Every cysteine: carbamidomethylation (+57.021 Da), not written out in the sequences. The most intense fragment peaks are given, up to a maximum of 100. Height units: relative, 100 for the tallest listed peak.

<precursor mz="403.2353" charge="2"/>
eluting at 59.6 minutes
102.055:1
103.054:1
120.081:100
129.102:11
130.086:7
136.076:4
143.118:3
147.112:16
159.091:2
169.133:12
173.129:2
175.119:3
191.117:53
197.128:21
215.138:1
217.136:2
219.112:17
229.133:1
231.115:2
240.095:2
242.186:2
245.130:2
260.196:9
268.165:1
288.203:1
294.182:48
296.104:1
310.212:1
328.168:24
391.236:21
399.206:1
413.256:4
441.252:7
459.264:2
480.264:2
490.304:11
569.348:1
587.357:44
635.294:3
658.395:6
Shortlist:
  FAPVMLK - 99%
Matched intensity: 92%; Backbone bonds with an ion: 6 of 6; Protein match: formate--tetrahydrofolate ligase (Mp_7g15390, A0AAF6BZV5); Protein positions: 188-194; Precursor neutral mass: 804.456 Da; Residues the ladder does not order: none
Assigned peaks:
* 120.081 = Imm-F
* 191.117 = a2
* 294.182 = y5 2+
* 587.357 = y5
* 328.168 = int(PVM)
* 197.128 = int(PV)
* 391.236 = y3
* 219.112 = b2
* 147.112 = y1
* 169.133 = int(PV-CO)
* 490.304 = y4
* 129.102 = y1-H2O
* 260.196 = y2
* 441.252 = int(PVML)
* 130.086 = y1-NH3
* 658.395 = y6
* 217.136 = int(ML-CO)
* 231.115 = int(VM)
* 245.130 = int(ML)
* 242.186 = y2-H2O
* 399.206 = int(APVM)
* 268.165 = int(APV)

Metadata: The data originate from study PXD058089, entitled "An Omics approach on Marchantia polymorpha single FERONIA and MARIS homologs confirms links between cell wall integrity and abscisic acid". Sample: Marchantia polymorpha. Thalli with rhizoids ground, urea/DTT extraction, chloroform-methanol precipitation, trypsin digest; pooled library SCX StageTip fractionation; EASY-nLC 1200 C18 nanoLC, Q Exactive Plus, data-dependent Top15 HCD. Recorded for this sample: run type: fraction series; material: thallus with rhizoids; pooled conditions: Tak-1, Tak-2, Mpfer-1, Mpmri-1; extract: strong cation exchange fractionation; fraction: SCX fraction 8. The protease here was trypsin. Fragmentation was carried out by HCD, with Q Exactive Plus as the instrument.